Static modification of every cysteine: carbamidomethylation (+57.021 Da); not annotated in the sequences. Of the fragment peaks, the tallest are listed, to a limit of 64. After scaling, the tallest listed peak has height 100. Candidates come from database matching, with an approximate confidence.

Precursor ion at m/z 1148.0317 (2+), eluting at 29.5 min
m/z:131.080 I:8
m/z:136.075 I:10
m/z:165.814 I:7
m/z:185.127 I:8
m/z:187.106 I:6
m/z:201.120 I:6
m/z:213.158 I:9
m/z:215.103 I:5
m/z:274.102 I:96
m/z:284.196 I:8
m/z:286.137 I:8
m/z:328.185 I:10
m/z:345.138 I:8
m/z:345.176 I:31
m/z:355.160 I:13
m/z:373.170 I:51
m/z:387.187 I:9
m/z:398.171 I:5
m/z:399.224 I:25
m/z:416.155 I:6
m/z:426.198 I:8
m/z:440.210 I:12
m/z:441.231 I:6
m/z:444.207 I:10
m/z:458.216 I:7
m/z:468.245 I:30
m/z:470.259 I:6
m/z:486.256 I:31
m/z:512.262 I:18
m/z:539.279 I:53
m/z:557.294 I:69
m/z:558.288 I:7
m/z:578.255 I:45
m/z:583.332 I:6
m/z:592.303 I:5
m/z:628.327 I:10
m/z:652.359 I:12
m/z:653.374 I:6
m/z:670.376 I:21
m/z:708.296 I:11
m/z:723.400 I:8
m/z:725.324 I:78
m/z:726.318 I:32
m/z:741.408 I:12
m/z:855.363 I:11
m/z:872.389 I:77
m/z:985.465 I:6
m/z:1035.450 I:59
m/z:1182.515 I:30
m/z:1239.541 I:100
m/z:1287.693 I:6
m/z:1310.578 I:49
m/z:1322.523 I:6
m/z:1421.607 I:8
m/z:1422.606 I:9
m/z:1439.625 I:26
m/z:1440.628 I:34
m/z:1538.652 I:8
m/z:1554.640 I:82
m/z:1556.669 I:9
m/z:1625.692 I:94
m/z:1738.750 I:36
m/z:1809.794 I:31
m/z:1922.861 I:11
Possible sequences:
- SADVLALADEAGFYFFNGN[Ammonia-loss]YK - low, 40%
- SADVLALADEAGFYFFN[Ammonia-loss]GNYK - very low, 35%
Precursor neutral mass: 2294.049 Da
Ion assignments, taking the likeliest candidate:
131.080 a2
136.075 immonium Y
185.127 int. LA
187.106 int. DV-CO
213.158 int. VL
215.103 int. DV
274.102 b3
284.196 int. VLA
286.137 int. ADV
328.185 int. DVL
345.176 a4
355.160 b4-H2O
373.170 b4
399.224 int. ADVL
416.155 int. FNGN[Ammonia-loss]
468.245 b5-H2O
486.256 b5
539.279 b6-H2O
557.294 b6
578.255 y5
652.359 b7-H2O
670.376 b7
708.296 y6-NH3
723.400 b8-H2O
725.324 y6
741.408 b8
855.363 y7-NH3
872.389 y7
985.465 b10
1035.450 y8
1182.515 y9
1239.541 y10
1310.578 y11
1421.607 y12-H2O
1422.606 y12-NH3
1439.625 y12
1440.628 y12 M+1
1554.640 y13
1625.692 y14
1738.750 y15
1809.794 y16
1922.861 y17

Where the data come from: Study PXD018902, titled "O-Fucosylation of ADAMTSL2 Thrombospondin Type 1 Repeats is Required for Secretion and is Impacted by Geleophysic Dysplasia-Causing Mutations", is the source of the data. Sample species: Mus musculus. Recorded for this sample: strain: HEK293T (expression host); material: purified recombinant ADAMTSL2-Myc-6xHis protein. The enzyme used for digestion was trypsin. MS2 spectra: HCD, acquired on Q Exactive.